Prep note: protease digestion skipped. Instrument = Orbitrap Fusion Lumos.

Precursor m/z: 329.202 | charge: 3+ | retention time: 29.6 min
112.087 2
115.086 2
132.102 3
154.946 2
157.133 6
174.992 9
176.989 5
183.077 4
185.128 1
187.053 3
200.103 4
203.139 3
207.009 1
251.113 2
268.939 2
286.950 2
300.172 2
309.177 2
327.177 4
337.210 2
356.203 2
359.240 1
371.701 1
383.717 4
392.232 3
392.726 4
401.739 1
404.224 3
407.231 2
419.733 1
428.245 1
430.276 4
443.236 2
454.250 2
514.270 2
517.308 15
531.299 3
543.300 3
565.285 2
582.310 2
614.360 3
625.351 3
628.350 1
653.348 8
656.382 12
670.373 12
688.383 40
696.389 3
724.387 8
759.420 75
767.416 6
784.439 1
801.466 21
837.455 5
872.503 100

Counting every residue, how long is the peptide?
9 residues.

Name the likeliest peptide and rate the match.
LAQRSARAL (confidence 0.99)

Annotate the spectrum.
872.503 (y8+), 801.466 (y7+), 517.308 (y5+), 656.382 (y6-NH3+), 157.133 (a2+), 392.726 (y7-NH3++), 200.103 (internal-AQ), 430.276 (y4+), 383.717 (b7-NH3++), 132.102 (y1+), 392.232 (b7++), 203.139 (y2+), 443.236 (internal-AQRS), 356.203 (internal-AQR), 112.087 (imm R-NH3), 337.210 (y6++), 428.245 (y8-NH3++), 784.439 (y7-NH3+), 185.128 (b2+), 359.240 (y3+)

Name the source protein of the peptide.
Nuclear factor NF-kappa-B p100 subunit (NFKB2, Q00653), residues 453 to 461.